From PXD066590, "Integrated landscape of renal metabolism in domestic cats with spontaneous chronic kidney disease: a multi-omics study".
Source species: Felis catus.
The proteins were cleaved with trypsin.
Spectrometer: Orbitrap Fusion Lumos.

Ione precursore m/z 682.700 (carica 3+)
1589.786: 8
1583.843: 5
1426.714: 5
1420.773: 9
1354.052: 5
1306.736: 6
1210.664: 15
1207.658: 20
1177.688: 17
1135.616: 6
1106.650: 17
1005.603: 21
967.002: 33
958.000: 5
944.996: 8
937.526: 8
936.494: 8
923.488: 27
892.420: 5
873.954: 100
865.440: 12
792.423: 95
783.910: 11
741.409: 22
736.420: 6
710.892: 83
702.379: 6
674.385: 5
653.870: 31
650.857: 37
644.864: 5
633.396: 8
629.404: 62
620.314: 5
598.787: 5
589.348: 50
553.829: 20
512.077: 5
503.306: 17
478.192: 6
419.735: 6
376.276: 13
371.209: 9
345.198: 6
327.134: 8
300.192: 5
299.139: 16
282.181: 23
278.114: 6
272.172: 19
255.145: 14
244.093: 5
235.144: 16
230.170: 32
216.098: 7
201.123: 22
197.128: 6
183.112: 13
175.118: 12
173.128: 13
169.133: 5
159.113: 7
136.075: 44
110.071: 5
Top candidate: ISVYYNEATGGK[TMT6plex]YVPR
Certainty: almost certain
Mods: a TMT 6/10/11-plex tag on K12
Formula: C91[13C]4H145N22[15N]O27
Monoisotopic mass: 2045.0785 Da
Share of listed intensity explained: 74%
Taxon: Felis catus
Neutral mass: 2045.078 Da
Residues whose order the peaks leave open: G10-V14
What each peak is:
1589.786: 8 "none"
1583.843: 5 "y12"
1426.714: 5 "none"
1420.773: 9 "y11"
1354.052: 5 "none"
1306.736: 6 "y10"
1210.664: 15 "none"
1207.658: 20 "none"
1177.688: 17 "y9"
1135.616: 6 "none"
1106.650: 17 "y8"
1005.603: 21 "y7"
967.002: 33 "y15++"
958.000: 5 "y15-H2O++"
944.996: 8 "none"
937.526: 8 "none"
936.494: 8 "b15++"
923.488: 27 "y14++"
892.420: 5 "none"
873.954: 100 "y13++"
865.440: 12 "y13-NH3++"
792.423: 95 "y12++"
783.910: 11 "y12-NH3++"
741.409: 22 "none"
736.420: 6 "none"
710.892: 83 "y11++"
702.379: 6 "y11-NH3++"
674.385: 5 "none"
653.870: 31 "y10++"
650.857: 37 "none"
644.864: 5 "y10-H2O++"
633.396: 8 "none"
629.404: 62 "none"
620.314: 5 "none"
598.787: 5 "none"
589.348: 50 "y9++"
553.829: 20 "y8++"
512.077: 5 "none"
503.306: 17 "y7++"
478.192: 6 "internal YNEA"
419.735: 6 "none"
376.276: 13 "none"
371.209: 9 "none"
345.198: 6 "none"
327.134: 8 "internal YY"
300.192: 5 "b3"
299.139: 16 "internal YY-CO"
282.181: 23 "b3-H2O"
278.114: 6 "internal YN"
272.172: 19 "y2"
255.145: 14 "y2-NH3"
244.093: 5 "internal NE"
235.144: 16 "none"
230.170: 32 "cleaved tag"
216.098: 7 "internal TGG"
201.123: 22 "b2"
197.128: 6 "internal VP"
183.112: 13 "b2-H2O"
175.118: 12 "y1"
173.128: 13 "a2"
169.133: 5 "internal VP-CO"
159.113: 7 "none"
136.075: 44 "immonium Y"
110.071: 5 "none"